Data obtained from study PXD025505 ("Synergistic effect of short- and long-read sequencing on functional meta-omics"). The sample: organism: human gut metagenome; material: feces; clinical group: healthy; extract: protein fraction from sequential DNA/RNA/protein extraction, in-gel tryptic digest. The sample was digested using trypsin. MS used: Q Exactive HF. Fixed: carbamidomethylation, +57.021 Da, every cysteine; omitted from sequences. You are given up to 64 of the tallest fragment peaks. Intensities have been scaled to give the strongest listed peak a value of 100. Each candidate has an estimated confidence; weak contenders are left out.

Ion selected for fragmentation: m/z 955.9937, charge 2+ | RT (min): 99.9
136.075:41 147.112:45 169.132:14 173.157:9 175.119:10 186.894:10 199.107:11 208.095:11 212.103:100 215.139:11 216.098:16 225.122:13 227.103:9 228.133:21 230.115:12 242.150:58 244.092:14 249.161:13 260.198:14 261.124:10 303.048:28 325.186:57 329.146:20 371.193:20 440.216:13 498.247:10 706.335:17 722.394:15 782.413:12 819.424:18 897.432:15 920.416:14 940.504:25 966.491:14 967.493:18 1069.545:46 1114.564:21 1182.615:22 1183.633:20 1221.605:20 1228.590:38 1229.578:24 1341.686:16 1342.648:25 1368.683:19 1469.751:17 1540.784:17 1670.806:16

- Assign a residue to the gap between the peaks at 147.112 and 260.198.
  Between the peaks lies a gap of 113.086, matching leucine or isoleucine (L/I), for which the residue mass is 113.084.

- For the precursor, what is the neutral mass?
  1909.973 Da, which is the difference m/z − 1.00728 multiplied by 2.

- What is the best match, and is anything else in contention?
  LQEATDALEAFGEIYLK
Confidence: very strong, 99%

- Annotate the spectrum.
  136.075  imm(Y)
147.112  y(1)
225.122  b(2)-NH3
242.150  b(2)
260.198  y(2)
329.146  QEA internal
371.193  b(3)
722.394  y(6)
940.504  y(8)
1069.545  y(9)
1228.590  b(12)-H2O
1229.578  b(12)-NH3
1368.683  y(12)
1469.751  y(13)
1540.784  y(14)

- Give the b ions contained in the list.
  b2 and b3.